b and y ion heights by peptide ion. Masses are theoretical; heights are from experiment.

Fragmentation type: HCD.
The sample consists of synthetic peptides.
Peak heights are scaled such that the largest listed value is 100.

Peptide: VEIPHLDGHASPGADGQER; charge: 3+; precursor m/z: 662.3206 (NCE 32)
175.119 10 y1
229.118 100 b2
304.162 1 y2
342.202 8 b3
415.194 55 y8++
458.710 7 y9++
489.242 39 y4
494.228 3 y10++
499.756 13 b9++
535.275 8 b10++
576.314 4 b5
578.791 9 b11++
591.268 4 y12++
604.269 10 y5
648.782 6 y13++
675.306 9 y6
689.398 2 b6
691.347 1 b14++
705.324 17 y14++
732.327 27 y7
773.853 26 y15++
822.380 91 y16++
829.380 95 y8
861.446 3 b8
878.922 9 y17++
916.412 34 y9
943.443 3 y18++
987.449 24 y10
998.505 3 b9
1069.542 2 b10
1124.508 4 y11
1156.575 5 b11
1181.529 10 y12
1296.556 9 y13
1409.640 6 y14

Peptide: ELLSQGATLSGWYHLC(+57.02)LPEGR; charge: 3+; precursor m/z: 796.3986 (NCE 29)
175.119 3 y1
232.140 14 y2
243.134 46 b2
356.218 9 b3
443.250 2 b4
458.236 30 y4
491.250 8 y8++
571.309 11 b5
571.320 11 y5
572.782 5 y9++
665.822 3 y10++
694.332 17 y11++
731.350 21 y6
737.848 37 y12++
794.390 23 y13++
844.435 20 y7
844.914 52 y14++
880.433 21 y15++
908.938 100 b16++
908.944 100 y16++
972.973 23 y17++
981.493 21 y8
1016.489 70 y18++
1073.031 26 y19++
1144.557 19 y9
1330.636 2 y10
1387.658 9 y11
1474.690 13 y12
1688.821 3 y14

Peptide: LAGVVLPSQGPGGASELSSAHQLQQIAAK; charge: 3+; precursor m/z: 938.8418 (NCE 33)
147.113 20 y1
185.128 18 b2
218.150 11 y2
242.150 55 b3
289.187 22 y3
341.218 84 b4
402.271 12 y4
440.287 69 b5
518.799 6 y9++
530.330 10 y5
553.371 17 b6
641.349 7 y12++
658.388 14 y6
771.472 10 y7
841.447 4 y16++
898.469 5 y18++
899.531 14 y8
946.995 30 y19++
975.506 31 y20++
1036.590 18 y9
1039.535 6 y21++
1083.051 11 y22++
1131.577 100 y23++
1188.119 16 y24++
1194.659 8 y11
1281.691 24 y12
1394.775 9 y13
1610.850 8 y15

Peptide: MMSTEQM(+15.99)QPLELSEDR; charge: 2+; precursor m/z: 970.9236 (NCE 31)
175.119 18 y1
263.088 15 b2
290.146 14 y2
350.120 11 b3
419.188 5 y3
506.221 31 y4
619.305 33 y5
748.347 29 y6
958.484 100 y8
1086.543 22 y9
1233.578 15 y10
1361.637 5 y11
1490.679 3 y12

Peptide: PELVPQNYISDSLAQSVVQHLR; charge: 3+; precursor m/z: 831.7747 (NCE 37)
175.119 18 y1
227.103 100 b2
288.203 9 y2
340.187 98 b3
425.262 17 y3
439.255 26 b4
536.308 5 b5
553.320 16 y4
652.389 24 y5
751.457 15 y6
778.409 9 b7
838.489 39 y7
941.473 7 b8
966.548 29 y8
1037.585 37 y9
1150.669 7 y10
1237.701 17 y11
1352.728 10 y12
1439.760 32 y13
1552.844 10 y14
1829.950 3 y16

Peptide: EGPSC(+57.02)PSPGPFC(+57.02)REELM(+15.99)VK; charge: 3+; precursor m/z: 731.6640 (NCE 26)
147.113 1 y1
187.071 1 b2
246.181 1 y2
284.124 1 b3
371.156 2 b4
393.217 1 y3
506.301 1 y4
531.187 6 b5
540.762 1 y8++
662.823 1 y10++
691.334 2 y11++
715.272 1 b7
739.860 22 y12++
783.376 6 y13++
831.903 100 y14++
911.918 11 y15++
955.434 5 y16++
1003.960 2 y17++

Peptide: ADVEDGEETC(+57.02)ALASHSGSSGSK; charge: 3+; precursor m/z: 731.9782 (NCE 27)
147.113 1 y1
187.071 13 b2
234.145 1 y2
286.140 20 b3
291.166 1 y3
415.182 8 b4
417.191 1 y9++
452.710 4 y10++
509.252 1 y11++
522.252 3 y6
530.209 7 b5
544.770 1 y12++
587.231 1 b6
609.284 8 y7
624.786 9 y13++
675.309 21 y14++
716.273 1 b7
739.831 31 y15++
746.343 7 y8
804.352 13 y16++
832.863 62 y17++
833.375 42 y9
890.376 100 y18++
904.412 18 y10
954.897 82 y19++
1004.432 15 y20++
1017.496 10 y11
1061.945 4 y21++
1088.533 6 y12
1248.564 6 y13
1349.611 4 y14
1478.654 1 y15

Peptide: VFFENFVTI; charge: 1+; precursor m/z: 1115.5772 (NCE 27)
233.150 6 y2
247.144 27 b2
394.213 25 b3
523.255 25 b4
637.298 54 b5
784.366 100 b6
883.435 30 b7
984.483 9 b8

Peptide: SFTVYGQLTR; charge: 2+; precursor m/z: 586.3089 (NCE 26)
175.119 3 y1
235.108 21 b2
276.167 5 y2
336.155 21 b3
369.201 3 y6++
418.735 1 y7++
435.224 6 b4
469.259 5 y8++
517.309 4 y4
542.793 1 y9++
574.331 43 y5
598.287 2 b5
737.394 100 y6
836.462 27 y7
896.451 1 b8
937.510 44 y8

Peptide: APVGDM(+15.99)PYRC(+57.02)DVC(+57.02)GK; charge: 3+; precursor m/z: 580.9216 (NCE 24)
147.113 3 y1
169.097 27 b2
204.134 3 y2
268.166 10 b3
325.187 2 b4
364.165 3 y3
440.214 2 b5
447.700 1 y7++
463.233 4 y4
502.237 1 b9++
529.231 1 y8++
577.758 8 y9++
578.260 4 y5
587.249 2 b6
639.766 3 b11++
651.275 15 y10++
689.300 1 b12++
708.789 9 y11++
737.300 100 y12++
738.291 5 y6
786.834 98 y13++
797.826 1 b14++
835.360 15 y14++

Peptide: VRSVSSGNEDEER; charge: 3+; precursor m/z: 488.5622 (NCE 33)
175.119 35 y1
256.177 8 b2
265.158 5 b5++
274.619 1 y4++
304.162 49 y2
308.674 1 b6++
343.209 17 b3
394.206 2 b8++
396.162 1 y6++
433.204 71 y3
442.277 51 b4
458.728 9 b9++
529.309 42 b5
548.231 100 y4
580.763 1 b11++
616.341 31 b6
673.363 62 b7
677.274 54 y5
787.406 36 b8
791.317 19 y6
848.338 12 y7
916.448 2 b9
935.370 4 y8